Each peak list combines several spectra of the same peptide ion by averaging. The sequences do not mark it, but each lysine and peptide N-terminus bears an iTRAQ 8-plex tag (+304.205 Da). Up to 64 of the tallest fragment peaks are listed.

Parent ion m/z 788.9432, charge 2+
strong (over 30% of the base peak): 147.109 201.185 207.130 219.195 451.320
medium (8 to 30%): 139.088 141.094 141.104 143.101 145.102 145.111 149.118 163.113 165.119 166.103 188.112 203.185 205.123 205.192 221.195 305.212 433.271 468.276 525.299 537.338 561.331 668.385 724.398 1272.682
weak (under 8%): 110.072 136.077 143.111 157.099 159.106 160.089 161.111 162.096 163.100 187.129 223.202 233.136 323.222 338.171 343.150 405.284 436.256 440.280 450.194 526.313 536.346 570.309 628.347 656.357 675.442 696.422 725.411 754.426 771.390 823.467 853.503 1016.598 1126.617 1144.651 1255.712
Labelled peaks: 451.32 (y1 +K), 754.43 (y4 +SSE), 853.50 (y5 +V), 433.27 (b1 +Q), 561.33 (b2 +Q), 724.40 (b3 +Y), 823.47 (b4 +V), 1126.62 (y7-H2O), 405.28 (a1), 136.08 (imm Y), 305.21 (whole tag), 725.41 (b3 iso1)
Possible identities:
* QQYVSSEK (0.90)
Modifications: only the fixed ones | Molecular formula: C55[13C]14H113N17[15N]2O22 | Share of listed intensity explained: 17% | Protein: DNA topoisomerase 1 (topA, P06612) | Position in protein: 837-844 | Organism: Escherichia coli

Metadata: Sample from Escherichia coli. Note that fragmentation was by HCD.